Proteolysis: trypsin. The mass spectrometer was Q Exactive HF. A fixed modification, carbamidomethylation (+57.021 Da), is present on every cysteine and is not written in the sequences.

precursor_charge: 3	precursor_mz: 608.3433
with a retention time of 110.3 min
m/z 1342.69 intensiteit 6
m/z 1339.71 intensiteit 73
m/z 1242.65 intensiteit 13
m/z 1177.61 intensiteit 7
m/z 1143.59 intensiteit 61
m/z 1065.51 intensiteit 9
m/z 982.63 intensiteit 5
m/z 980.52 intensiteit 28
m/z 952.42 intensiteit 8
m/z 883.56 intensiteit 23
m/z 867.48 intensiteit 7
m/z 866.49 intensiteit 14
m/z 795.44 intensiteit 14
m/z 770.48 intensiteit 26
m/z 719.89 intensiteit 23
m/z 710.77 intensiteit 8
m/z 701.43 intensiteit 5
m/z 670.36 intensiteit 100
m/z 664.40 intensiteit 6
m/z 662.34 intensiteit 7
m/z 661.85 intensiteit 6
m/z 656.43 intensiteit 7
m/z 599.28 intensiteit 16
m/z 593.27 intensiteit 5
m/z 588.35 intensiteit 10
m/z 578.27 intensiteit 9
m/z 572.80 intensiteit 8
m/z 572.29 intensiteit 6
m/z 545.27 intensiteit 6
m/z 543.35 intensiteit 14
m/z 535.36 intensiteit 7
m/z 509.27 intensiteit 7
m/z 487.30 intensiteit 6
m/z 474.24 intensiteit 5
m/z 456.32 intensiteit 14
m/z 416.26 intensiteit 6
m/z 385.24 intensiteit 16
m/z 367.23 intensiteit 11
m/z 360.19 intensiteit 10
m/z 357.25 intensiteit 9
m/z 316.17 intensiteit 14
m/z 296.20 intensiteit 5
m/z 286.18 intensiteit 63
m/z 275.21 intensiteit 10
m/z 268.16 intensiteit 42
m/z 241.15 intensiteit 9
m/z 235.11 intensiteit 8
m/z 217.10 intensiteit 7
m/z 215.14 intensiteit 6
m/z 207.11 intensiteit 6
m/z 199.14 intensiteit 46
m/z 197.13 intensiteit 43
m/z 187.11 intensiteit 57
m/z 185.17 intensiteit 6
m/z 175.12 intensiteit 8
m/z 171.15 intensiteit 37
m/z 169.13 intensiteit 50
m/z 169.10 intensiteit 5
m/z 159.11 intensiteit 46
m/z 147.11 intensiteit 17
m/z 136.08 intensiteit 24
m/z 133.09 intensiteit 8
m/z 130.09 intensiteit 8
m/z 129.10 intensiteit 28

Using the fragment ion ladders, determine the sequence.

The precursor ion at m/z 608.3433 carries charge 3+, so its neutral mass is 1822.008 Da.

y ladder, read from the C-terminal end, beginning with water plus a proton (19.018):
y1 147.11: +128.09 = K
y2 275.21: +128.10 = K
y4 535.36: +260.15 = a gap that fits F + L/I (order open)
y5 664.40: +129.04 = E
y6 795.44: +131.04 = M
y7 866.49: +71.05 = A
y8 980.52: +114.03 = N
y9 1143.59: +163.07 = Y
y10 1242.65: +99.06 = V
y11 1339.71: +97.06 = P
MH+ minus the last y ion: 483.31 = a gap of unknown composition

b series (read from the N-terminus; start 1.007, a proton):
b2 187.11: +186.10 = a gap that fits S + V (order open)
b3 286.18: +99.07 = V
b4 385.24: +99.06 = V

Between the cleavages of b 385.24 and y 1339.71, by the precursor mass: 99.07 = V

Combined: <186.10>VVVPVYNAME<260.15>KK. These steps give only the mass of each gap.

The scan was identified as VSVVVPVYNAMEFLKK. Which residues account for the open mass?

186.10 = VS (calculated 186.100)
260.15 = FL (calculated 260.152)
Whole peptide: calculated 1822.006 Da, measured 1822.008.

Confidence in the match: 99%
What each peak is:
y1 +K: 147.11
y2 +K: 275.21
y4 +FL: 535.36
y5 +E: 664.40
y6 +M: 795.44
y7 +A: 866.49
y8 +N: 980.52
y9 +Y: 1143.59
y9^2+: 572.29
y10 +V: 1242.65
y11 +P: 1339.71
y11^2+: 670.36
y12^2+ +V: 719.89
b2 +VS: 187.11
b3 +V: 286.18
b4 +V: 385.24
y1-H2O: 129.10
y1-NH3: 130.09
y11-NH3^2+: 661.85
b2-H2O: 169.10
b3-H2O: 268.16
b4-H2O: 367.23
a2: 159.11
a4: 357.25
int(VP-CO): 169.13
int(VV-CO): 171.15
int(VP): 197.13
int(VV): 199.14
int(VVP): 296.20
int(PVY): 360.19
int(PVYN): 474.24
int(PVYNA): 545.27
immonium Y: 136.08
y9^2+ isotope: 572.80
y11-NH3^2+ isotope: 662.34